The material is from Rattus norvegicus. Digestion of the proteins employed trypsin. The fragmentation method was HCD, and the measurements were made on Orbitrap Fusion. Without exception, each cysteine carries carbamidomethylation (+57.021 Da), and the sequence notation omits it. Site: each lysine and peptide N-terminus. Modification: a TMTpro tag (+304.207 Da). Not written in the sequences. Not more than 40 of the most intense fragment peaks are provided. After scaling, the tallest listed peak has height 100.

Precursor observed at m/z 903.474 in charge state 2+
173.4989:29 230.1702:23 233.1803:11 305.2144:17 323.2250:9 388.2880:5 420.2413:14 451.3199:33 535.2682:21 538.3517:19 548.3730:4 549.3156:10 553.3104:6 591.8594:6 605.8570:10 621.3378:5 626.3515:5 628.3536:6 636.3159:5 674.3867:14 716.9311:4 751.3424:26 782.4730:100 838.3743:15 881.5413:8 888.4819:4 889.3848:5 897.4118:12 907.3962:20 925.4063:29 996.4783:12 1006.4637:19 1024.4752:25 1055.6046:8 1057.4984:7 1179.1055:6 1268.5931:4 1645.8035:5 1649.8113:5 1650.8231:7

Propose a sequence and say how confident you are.
- DDTDSSVPFSK (very strong, 99%)

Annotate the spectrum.
tag ion = 305.2144 | b1 = 420.2413 | y1 = 451.3199 | b2 = 535.2682 | y2 = 538.3517 | b3 = 636.3159 | b4 = 751.3424 | y4 = 782.4730 | b5 = 838.3743 | y5 = 881.5413 | a6 = 897.4118 | b6-H2O = 907.3962 | b6 = 925.4063 | a7 = 996.4783 | b7-H2O = 1006.4637 | b7 = 1024.4752 | y7 = 1055.6046 | b9 = 1268.5931

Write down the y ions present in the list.
y1, y2, y4, y5 and y7.